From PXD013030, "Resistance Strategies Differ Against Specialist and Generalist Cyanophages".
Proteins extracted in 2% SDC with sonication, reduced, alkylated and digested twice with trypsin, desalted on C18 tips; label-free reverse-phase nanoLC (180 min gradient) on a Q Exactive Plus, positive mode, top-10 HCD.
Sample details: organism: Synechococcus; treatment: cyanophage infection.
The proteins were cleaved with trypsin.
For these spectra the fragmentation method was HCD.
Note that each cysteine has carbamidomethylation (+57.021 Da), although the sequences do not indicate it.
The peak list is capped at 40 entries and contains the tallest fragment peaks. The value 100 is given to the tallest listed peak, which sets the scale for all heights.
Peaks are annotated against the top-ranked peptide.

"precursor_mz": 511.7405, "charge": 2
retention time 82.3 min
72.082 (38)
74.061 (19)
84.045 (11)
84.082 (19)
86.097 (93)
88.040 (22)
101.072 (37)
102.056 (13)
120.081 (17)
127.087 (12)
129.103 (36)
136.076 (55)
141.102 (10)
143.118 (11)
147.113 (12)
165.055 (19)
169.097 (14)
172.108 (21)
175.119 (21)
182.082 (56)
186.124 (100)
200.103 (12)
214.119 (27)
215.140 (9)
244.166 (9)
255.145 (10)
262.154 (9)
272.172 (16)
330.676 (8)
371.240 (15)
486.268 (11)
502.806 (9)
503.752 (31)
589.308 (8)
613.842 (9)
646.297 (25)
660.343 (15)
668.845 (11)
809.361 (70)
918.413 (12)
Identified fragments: 175.119 (y1); 272.172 (y2); 371.240 (y3); 486.268 (y4); 646.297 (y5); 809.361 (y6); 214.119 (b2); 255.145 (y2-NH3); 186.124 (a2); 72.082 (imm(V)); 88.040 (imm(D)); 136.076 (imm(Y))
Sequences that fit:
- NVYCDVPR [99%]
PTMs: only the fixed ones; Theoretical neutral mass: 1021.4651 Da; Matched intensity: 43%; Cleavages seen: 6 of 7; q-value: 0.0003; Neutral mass: 1021.466 Da